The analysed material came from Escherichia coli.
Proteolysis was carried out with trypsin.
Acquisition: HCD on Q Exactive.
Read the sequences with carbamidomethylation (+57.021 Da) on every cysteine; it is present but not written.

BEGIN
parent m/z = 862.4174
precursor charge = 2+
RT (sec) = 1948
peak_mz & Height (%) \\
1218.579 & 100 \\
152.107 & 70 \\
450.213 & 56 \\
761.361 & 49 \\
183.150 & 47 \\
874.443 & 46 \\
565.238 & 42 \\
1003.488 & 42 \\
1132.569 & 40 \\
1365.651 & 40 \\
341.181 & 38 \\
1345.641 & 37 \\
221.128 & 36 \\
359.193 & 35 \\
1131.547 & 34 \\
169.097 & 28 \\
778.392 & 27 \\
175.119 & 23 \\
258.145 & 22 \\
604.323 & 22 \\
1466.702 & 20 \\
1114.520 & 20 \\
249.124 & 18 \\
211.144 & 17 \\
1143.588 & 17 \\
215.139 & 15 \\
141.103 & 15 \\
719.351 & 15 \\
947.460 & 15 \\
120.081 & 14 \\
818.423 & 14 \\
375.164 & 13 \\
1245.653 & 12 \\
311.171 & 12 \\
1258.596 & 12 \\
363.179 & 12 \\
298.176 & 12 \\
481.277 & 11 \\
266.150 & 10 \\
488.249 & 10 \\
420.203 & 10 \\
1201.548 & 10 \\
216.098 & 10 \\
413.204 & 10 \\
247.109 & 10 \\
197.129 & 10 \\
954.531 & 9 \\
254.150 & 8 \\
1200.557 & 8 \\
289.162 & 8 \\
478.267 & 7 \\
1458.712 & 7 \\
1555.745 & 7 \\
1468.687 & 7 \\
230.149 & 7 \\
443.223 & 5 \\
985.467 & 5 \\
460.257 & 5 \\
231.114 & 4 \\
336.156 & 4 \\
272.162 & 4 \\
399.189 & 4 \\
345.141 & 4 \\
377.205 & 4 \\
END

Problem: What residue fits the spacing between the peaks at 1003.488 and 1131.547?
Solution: The peaks are 128.059 apart, matching glutamine (Q) with residue mass 128.059.

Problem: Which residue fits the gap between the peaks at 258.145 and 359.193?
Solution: Taking the difference yields 101.048, in agreement with threonine (T), residue mass 101.048.

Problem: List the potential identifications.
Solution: SGITFSQELK[Crotonyl]DSGMR
Assignment confidence: 99%

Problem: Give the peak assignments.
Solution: y1 175.119, y3 363.179, y4 450.213, y5 565.238, y6 761.361, y7 874.443, y8 1003.488, y9 1131.547, y10 1218.579, y11 1365.651, y12 1466.702, b3 258.145, b4 359.193, y9-NH3 1114.520, y10-H2O 1200.557, y10-NH3 1201.548, b4-H2O 341.181, b5-H2O 488.249, a3 230.149, int(IT-H2O) 197.129, int(IT) 215.139, int(SQ) 216.098, int(TF-CO) 221.128, int(TF-H2O) 231.114, int(TF) 249.124, int(GIT-H2O) 254.150, int(GIT) 272.162, int(TFS) 336.156, int(SQE) 345.141, int(K[Crotonyl]DS) 399.189, Imm-F 120.081

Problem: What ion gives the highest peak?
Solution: m/z 1218.579 is identified as y10, representing the last 10 residues (SQELKDSGMR), charge 1+.

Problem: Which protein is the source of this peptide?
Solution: 3-oxoacyl-[acyl-carrier-protein] synthase 1 (fabB, P0A953), residues 31 to 45.

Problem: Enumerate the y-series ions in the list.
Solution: y1, y3, y4, y5, y6, y7, y8, y9, y10, y11 and y12.

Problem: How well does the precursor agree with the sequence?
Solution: That is an error of -2.6 ppm, since the calculated m/z is 862.4196.